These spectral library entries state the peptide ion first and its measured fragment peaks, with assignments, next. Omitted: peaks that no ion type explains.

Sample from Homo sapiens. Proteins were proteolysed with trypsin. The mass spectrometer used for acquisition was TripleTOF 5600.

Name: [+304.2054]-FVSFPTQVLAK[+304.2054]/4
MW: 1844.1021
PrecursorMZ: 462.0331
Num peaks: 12
305.211 30 whole tag
327.165 28 int PTQ
424.283 20 a1
426.237 17 int PTQV
451.319 96 y1
452.278 100 b1
522.354 61 y2
551.348 19 b2
620.370 50 b3-18
635.437 35 y3
767.442 13 b4-18
785.439 17 b4
Probability: 99%